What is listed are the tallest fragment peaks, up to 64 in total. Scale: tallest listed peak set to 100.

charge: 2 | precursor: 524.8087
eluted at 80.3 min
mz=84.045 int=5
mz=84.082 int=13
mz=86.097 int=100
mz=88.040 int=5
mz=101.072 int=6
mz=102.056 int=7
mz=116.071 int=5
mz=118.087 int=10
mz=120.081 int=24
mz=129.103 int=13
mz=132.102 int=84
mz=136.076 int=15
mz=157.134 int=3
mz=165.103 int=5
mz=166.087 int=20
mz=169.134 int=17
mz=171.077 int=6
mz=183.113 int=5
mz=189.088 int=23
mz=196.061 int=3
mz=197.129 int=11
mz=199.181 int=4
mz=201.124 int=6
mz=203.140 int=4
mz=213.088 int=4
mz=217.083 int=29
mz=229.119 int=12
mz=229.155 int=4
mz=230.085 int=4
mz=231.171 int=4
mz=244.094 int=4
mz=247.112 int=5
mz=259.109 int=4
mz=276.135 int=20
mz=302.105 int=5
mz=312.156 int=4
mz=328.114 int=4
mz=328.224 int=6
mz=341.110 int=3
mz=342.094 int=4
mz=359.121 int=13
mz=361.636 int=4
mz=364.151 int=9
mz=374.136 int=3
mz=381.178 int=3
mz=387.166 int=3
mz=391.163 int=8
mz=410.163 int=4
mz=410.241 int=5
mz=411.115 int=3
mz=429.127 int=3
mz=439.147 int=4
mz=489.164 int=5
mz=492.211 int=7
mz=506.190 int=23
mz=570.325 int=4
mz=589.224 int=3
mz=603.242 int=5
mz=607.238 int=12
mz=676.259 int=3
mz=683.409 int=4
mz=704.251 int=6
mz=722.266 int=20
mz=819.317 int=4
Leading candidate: KELQALYAL (95%)
Chemical formula: C49H81N11O14
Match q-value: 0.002
Measured neutral mass: 1047.603 Da
Fragment assignments: Imm-L/I (86.097), y1 (132.102), Imm-Y (136.076), Imm-K-NH3 (84.082), Imm-E (102.056), Imm-Q (101.072), Imm-E-H2O (84.045), b6 (683.409), y2 (203.140), b5 (570.325)
Probable co-eluting peptide: SEFQDDPVL, charge 2, m/z 525.25; its peaks: b2 (217.083), y2 (231.171), y3 (328.224), b3 (364.151), b4 (492.211), b5 (607.238), b6 (722.266), b7 (819.317)

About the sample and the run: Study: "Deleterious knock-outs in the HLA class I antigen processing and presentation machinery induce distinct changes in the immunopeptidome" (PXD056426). Material from Homo sapiens was analysed. Sample details: strain: HAP1; material: cultured cells; extract: HLA class I immunopeptides (W6/32 immunoprecipitation). No protease was used to prepare these peptides. Mass spectrometer: Q Exactive HF. Fragmentation method: HCD.